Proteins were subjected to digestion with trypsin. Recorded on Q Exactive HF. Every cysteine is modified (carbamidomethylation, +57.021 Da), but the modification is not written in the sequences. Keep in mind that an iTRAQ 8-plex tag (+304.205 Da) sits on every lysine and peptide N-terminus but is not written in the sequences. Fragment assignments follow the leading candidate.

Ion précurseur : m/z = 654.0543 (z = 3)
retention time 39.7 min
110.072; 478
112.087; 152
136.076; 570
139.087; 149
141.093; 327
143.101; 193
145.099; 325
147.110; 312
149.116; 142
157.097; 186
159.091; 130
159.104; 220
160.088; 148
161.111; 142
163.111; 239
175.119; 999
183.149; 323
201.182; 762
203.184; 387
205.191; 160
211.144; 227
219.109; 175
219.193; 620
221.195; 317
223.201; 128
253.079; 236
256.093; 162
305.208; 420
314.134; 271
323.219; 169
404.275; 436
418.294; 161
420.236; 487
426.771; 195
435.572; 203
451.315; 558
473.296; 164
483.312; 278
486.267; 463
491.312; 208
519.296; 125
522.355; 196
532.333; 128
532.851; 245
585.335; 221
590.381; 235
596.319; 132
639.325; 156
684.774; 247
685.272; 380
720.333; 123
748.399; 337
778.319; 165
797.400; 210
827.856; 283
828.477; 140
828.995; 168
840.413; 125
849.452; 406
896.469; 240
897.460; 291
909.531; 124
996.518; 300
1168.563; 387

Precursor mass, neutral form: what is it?
Take the m/z, subtract 1.00728, multiply what remains by 3, and you get 1959.141 Da.

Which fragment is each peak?
imm. R-17 = 112.087 | imm. Y = 136.076 | y1 = 175.119 | b1 = 420.236 | b2^2+ = 426.771 | b3^2+ = 483.312 | b4^2+ = 532.851 | y5 = 639.325 | y7 = 797.400 | y8 = 896.469

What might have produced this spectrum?
  DKLVVGTPFYGR (0.99)